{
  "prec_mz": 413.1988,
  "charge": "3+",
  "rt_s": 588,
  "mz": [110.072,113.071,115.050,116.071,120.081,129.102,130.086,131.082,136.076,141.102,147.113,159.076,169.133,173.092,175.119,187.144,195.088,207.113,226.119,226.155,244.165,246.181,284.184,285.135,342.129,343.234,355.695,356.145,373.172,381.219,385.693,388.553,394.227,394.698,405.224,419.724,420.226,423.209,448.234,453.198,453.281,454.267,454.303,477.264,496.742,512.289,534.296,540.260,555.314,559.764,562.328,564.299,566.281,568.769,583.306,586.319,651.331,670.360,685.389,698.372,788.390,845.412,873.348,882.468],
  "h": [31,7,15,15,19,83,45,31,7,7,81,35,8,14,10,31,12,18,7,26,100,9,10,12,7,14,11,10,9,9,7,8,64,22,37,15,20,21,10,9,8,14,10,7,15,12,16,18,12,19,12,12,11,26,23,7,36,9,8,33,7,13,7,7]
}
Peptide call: TGSFGHSSGSSVK
Certainty: very strong, 99%
Lower-ranked matches: none found
PTMs: none
Monoisotopic mass: 1236.5735 Da
Bond coverage: 10 of 12
Measured neutral mass: 1236.575 Da
Matched peaks:
H immonium 110.072
F immonium 120.081
y1-H2O 129.102
y1-NH3 130.086
a2 131.082
y1 147.113
b2 159.076
y2 246.181
y8-H2O^2+ 385.693
y8^2+ 394.698
y9^2+ 423.209
y5 477.264
y10^2+ 496.742
y11^2+ 540.260
y12-H2O^2+ 559.764
y6 564.299
y12^2+ 568.769
y7 651.331
y8 788.390
y9 845.412
Another precursor seems to contribute: KDEPIPK, charge 2, m/z 413.74; its peaks: y2 244.165, b3 373.172, y4 454.303, b5 583.306, y6 698.372

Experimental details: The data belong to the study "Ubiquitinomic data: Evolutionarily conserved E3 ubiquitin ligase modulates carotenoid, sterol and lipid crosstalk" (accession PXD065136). The sample comes from Phaffia rhodozyma. Sample conditions: strain: CBS 6938; material: cells; time: 12 h culture; extract: K-ε-GG ubiquitin remnant peptide enrichment. Protease used: trypsin. The measurements used Q Exactive HF-X as the mass spectrometer and HCD for fragmentation.